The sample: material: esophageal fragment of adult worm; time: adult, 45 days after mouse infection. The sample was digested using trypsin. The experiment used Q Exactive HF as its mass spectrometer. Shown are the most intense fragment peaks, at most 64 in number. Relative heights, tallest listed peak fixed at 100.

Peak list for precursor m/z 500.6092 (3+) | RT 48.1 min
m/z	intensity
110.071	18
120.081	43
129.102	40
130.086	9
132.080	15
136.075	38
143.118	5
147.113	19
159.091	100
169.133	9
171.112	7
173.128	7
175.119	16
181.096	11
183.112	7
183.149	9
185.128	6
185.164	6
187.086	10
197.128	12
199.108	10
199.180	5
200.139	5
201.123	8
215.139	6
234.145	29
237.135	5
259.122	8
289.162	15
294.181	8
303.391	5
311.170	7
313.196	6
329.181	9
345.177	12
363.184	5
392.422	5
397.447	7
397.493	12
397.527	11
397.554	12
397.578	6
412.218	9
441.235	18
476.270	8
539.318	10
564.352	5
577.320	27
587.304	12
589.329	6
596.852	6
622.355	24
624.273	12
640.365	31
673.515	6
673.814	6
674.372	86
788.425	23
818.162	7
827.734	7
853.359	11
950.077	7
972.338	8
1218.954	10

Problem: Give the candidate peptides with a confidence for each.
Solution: {"KAEPITWPTLESK": "confident"}

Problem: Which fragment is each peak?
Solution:
y1 147.113
y2 234.145
y3 363.184
y4 476.270
y5 577.320
y5++ 289.162
y6 674.372
b2 200.139
b3 329.181
b5 539.318
b6 640.365
y1-H2O 129.102
y1-NH3 130.086
y3-H2O 345.177
b2-NH3 183.112
b3-H2O 311.170
b6-H2O 622.355
internal PT-CO 171.112
internal PT-H2O 181.096
internal IT-H2O 197.128
internal PT 199.108
internal IT 215.139
internal EPIT 441.235
imm(W) 159.091

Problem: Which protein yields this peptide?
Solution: Cysteine and histidine-rich domain (Chord)-containing, zinc binding protein, putative (G4LYA2), residues 312 to 324.

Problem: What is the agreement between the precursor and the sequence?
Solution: From the calculated m/z, 500.6083, an error of +1.7 ppm follows.

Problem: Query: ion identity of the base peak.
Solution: The identity of the m/z 159.091 peak is imm(W): the immonium ion of tryptophan.

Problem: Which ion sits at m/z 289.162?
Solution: The ion y5++ accounts for m/z 289.162: the last 5 residues (TLESK), charge 2+.